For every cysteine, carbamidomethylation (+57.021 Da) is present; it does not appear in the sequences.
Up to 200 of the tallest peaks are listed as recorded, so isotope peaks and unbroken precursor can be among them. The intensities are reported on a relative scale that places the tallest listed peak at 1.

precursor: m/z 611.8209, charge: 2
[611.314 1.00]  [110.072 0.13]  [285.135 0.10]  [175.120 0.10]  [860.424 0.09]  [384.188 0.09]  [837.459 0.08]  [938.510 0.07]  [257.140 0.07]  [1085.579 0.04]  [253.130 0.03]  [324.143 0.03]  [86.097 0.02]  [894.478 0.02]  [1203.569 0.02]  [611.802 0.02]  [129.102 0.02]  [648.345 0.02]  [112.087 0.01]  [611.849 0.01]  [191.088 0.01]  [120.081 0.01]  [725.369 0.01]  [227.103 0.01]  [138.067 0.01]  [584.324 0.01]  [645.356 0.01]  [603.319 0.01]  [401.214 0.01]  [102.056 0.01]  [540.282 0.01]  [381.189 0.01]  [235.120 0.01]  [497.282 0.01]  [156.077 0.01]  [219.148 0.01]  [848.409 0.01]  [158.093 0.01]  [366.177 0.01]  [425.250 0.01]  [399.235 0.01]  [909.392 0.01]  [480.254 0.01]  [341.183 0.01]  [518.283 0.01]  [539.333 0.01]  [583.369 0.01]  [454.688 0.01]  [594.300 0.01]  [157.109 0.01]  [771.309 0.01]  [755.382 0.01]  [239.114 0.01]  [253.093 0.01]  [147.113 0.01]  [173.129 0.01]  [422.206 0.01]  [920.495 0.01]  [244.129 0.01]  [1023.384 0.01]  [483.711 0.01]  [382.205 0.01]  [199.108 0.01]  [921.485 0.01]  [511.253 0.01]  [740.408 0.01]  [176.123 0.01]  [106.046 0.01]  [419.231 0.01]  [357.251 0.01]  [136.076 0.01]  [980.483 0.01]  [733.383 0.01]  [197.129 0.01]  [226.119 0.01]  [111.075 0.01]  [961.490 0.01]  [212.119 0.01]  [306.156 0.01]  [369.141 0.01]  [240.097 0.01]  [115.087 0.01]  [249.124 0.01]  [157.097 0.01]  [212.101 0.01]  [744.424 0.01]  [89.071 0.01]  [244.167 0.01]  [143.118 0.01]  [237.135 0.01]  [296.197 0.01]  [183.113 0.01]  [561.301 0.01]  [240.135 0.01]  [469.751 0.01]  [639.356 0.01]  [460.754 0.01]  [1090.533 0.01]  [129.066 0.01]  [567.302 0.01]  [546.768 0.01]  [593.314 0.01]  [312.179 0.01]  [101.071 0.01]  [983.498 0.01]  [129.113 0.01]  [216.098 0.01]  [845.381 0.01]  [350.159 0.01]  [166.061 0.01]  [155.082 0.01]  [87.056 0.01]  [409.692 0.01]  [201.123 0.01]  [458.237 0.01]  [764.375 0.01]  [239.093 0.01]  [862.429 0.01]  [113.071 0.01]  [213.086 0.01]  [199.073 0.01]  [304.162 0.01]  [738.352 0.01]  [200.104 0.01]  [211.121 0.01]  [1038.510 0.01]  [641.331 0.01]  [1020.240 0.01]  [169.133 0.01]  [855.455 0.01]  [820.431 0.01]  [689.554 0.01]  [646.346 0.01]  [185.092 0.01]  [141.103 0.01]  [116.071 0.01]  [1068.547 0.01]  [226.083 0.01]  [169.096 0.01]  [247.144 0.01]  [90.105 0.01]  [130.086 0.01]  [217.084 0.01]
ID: HFTPTVHVER (prob. 0.99)
Modifications: none
Calculated monoisotopic mass: 1221.6255 Da
Share of listed intensity explained: 29%
Taxon: Streptomyces rimosus
Ion assignments: 102.056 -> immonium E | 110.072 -> immonium H | 111.075 -> immonium H M+1 | 112.087 -> immonium R-NH3 | 120.081 -> immonium F | 129.113 -> immonium R | 157.109 -> y1-H2O | 158.093 -> y1-NH3 | 173.129 -> TV-CO internal | 175.120 -> y1 | 176.123 -> y1 M+1 | 183.113 -> TV-H2O internal | 199.108 -> TP internal | 201.123 -> TV internal | 237.135 -> VH internal | 249.124 -> FT internal | 257.140 -> a2 | 285.135 -> b2 | 304.162 -> y2 | 366.177 -> HVE internal | 419.231 -> y7++ | 460.754 -> y8-H2O++ | 469.751 -> y8++ | 540.282 -> y4 | 603.319 -> p-NH3++ | 639.356 -> y5 | 740.408 -> y6 | 820.431 -> y7-NH3 | 837.459 -> y7 | 920.495 -> y8-H2O | 921.485 -> y8-NH3 | 938.510 -> y8 | 1068.547 -> y9-NH3 | 1085.579 -> y9

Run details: The sample derives from Streptomyces rimosus subsp. rimosus. Proteolysis was carried out with trypsin. Measured on Q Exactive HF. The peak lists were processed by MaxQuant, which moves fragments of known charge to their 1+ m/z.